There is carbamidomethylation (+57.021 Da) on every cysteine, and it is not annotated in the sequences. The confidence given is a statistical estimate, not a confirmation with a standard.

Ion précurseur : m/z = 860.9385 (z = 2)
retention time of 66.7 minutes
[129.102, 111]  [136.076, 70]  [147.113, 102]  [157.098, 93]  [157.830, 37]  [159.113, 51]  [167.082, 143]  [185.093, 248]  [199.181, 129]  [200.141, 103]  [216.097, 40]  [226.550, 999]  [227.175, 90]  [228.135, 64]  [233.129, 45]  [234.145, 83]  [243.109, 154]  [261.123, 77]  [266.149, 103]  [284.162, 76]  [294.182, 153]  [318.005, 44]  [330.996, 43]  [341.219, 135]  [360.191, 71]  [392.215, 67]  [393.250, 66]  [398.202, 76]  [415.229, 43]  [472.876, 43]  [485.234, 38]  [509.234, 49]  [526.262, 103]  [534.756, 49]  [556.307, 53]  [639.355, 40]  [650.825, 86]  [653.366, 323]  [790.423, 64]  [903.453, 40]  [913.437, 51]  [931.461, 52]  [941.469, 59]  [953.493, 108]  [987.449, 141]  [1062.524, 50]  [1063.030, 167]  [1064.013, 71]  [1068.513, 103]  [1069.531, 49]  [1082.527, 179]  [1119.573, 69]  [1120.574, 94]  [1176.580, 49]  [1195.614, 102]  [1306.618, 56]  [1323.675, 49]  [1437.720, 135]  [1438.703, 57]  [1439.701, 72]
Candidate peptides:
1) PSVNQIEYHPYVFK (confidence 99%)
Modified residues: none | Theoretical neutral mass: 1719.8621 Da | Explained intensity: 51% | Backbone bonds with an ion: 12 of 13 | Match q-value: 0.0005 | Protein match: NADP-dependent oxidoreductase domain-containing protein (FOMPIDRAFT_1024563, S8DZX5) | Measured neutral mass: 1719.862 Da | Cleavage: one end was not made by the enzyme | Residues the ladder does not order: P1-S2
What each peak is: y1-H2O (129.102), Y immonium (136.076), y1 (147.113), a2 (157.098), b2-H2O (167.082), b2 (185.093), internal PY-CO (233.129), internal NQ (243.109), internal PY (261.123), b3-H2O (266.149), b3 (284.162), y2 (294.182), internal PYV (360.191), y3 (393.250), b4 (398.202), internal NQIE (485.234), b5-NH3 (509.234), b5 (526.262), b9++ (534.756), y4 (556.307), b6 (639.355), y5 (653.366), y6 (790.423), a8 (903.453), b8-H2O (913.437), b8 (931.461), y7 (953.493), b9 (1068.513), y8 (1082.527), y9 (1195.614), y10 (1323.675), y11 (1437.720)

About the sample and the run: The specimen is from Fomitopsis pinicola. The protease here was trypsin. The instrument in this experiment was Orbitrap Exploris 480.